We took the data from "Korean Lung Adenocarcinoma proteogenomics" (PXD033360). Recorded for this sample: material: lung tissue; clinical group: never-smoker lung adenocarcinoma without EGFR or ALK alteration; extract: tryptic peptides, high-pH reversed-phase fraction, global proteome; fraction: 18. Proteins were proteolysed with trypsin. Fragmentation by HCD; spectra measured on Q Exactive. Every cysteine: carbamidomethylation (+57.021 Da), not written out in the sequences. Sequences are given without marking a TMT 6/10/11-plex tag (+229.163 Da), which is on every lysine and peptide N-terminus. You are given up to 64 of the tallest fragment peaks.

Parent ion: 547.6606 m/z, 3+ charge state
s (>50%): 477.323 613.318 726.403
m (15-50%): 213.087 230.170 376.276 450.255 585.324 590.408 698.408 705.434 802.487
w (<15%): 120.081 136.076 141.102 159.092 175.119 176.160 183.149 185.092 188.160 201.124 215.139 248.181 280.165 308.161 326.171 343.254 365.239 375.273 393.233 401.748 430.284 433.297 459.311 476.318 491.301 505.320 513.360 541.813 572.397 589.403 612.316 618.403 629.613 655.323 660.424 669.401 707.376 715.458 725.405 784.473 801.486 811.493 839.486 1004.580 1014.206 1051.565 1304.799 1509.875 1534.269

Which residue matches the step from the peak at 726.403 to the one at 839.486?
The residue mass of leucine or isoleucine (L/I) is 113.084, which matches the gap of 113.083.

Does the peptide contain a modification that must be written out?
No, none.

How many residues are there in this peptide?
The peptide is 10 residues long.

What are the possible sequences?
YGYILPDITK (99%)

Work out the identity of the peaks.
136.08 -> Imm-Y, 185.09 -> int PD-CO, 213.09 -> int PD, 215.14 -> int IT, 230.17 -> whole tag, 326.17 -> int LPD, 365.24 -> a1, 376.28 -> y1, 393.23 -> b1, 401.75 -> y5(2+), 450.26 -> b2, 459.31 -> y2-H2O, 477.32 -> y2, 572.40 -> y3-H2O, 585.32 -> a3, 590.41 -> y3, 613.32 -> b3, 698.41 -> a4, 705.43 -> y4, 726.40 -> b4, 784.47 -> y5-H2O, 802.49 -> y5, 811.49 -> a5, 839.49 -> b5, 1051.57 -> b7

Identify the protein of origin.
Large ribosomal subunit protein uL15m (MRPL15, Q9P015), residues 240 to 249.

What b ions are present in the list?
b1, b2, b3, b4, b5 and b7.

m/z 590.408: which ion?
Ion: y3. m/z: 590.408. Corresponds to the last 3 residues (ITK), charge 1+.